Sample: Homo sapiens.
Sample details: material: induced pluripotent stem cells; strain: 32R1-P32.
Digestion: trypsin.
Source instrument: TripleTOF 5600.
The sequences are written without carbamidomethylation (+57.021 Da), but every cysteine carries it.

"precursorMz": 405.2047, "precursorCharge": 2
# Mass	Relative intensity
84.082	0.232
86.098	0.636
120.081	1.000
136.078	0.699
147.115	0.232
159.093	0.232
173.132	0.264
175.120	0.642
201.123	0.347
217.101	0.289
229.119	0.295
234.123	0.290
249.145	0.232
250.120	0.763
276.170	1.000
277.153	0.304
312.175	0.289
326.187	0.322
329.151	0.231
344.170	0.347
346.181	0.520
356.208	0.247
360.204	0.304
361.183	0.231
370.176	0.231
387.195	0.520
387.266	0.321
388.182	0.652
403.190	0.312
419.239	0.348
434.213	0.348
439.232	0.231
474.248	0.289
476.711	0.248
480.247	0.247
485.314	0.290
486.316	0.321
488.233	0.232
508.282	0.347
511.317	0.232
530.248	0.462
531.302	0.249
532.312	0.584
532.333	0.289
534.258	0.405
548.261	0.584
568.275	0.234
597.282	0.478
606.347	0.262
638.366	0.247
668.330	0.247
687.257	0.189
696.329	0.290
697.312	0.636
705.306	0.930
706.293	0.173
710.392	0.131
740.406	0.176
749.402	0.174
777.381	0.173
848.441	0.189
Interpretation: ISEGFTR
Confidence: highly likely
Other contenders: nothing close
PTMs: none | Molecular formula: C35H56N10O12 | Monoisotopic mass: 808.4079 Da | Error: -16.1 ppm | Share of listed intensity explained: 23% | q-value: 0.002 | Protein's organism: Homo sapiens | Measured neutral mass: 808.395 Da | Order not fixed by the main ion series: none
Peak annotations: 175.120: y(1), 276.170: y(2), 480.247: y(4), 696.329: y(6), 201.123: b(2), 387.195: b(4), 534.258: b(5), 86.098: imm L/I, 120.081: imm F